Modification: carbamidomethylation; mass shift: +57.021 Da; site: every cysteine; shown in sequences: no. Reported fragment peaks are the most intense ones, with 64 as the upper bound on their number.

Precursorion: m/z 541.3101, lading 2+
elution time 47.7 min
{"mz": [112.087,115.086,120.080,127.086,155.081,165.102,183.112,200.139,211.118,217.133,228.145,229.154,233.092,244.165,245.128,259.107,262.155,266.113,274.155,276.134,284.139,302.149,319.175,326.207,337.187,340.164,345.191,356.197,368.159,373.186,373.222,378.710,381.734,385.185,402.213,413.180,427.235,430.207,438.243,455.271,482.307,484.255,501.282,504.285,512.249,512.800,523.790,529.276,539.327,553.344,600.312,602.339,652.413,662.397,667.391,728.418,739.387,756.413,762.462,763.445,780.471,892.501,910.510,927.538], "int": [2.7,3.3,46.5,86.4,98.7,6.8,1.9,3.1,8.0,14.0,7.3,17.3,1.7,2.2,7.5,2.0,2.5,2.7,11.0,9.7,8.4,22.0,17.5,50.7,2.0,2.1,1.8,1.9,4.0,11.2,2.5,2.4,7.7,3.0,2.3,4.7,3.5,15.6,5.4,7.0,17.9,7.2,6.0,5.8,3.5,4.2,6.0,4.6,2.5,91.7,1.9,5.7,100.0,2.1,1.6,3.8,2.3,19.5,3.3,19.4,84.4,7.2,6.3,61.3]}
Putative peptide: GPFQVARPPI
Reliability: 50%
Next best: GPFQVARPPL (50%)
Leucine and isoleucine cannot be told apart here.
Measured neutral mass: 1080.606 Da
Ions assigned under the best match: 112.087 imm(R-17); 120.080 imm(F); 127.086 a2; 155.081 b2; 217.133 int PF-28; 228.145 int AR; 229.154 y2; 245.128 int PF; 274.155 a3; 276.134 int FQ; 284.139 b3-18; 302.149 b3; 326.207 y3; 373.186 int PFQ; 378.710 b7^2; 402.213 a4; 413.180 b4-17; 427.235 b8^2; 430.207 b4; 455.271 int QVAR; 482.307 y4; 501.282 a5; 504.285 y9-17^2; 512.249 b5-17; 512.800 y9^2; 529.276 b5; 553.344 y5; 600.312 b6; 652.413 y6; 728.418 a7; 739.387 b7-17; 756.413 b7; 763.445 y7-17; 780.471 y7; 910.510 y8-17; 927.538 y8

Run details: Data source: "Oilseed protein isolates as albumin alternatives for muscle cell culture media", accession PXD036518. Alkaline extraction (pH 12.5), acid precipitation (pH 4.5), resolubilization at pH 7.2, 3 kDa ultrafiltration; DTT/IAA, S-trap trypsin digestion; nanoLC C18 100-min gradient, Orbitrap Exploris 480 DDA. Sample conditions: organism: Brassica napus; material: rapeseed protein isolate; extract: alkaline extraction, acid precipitation, soluble at pH 7.2, ultrafiltration 3 kDa. Digestion: trypsin. The mass spectrometer used was Orbitrap Exploris 480, with HCD as the fragmentation method.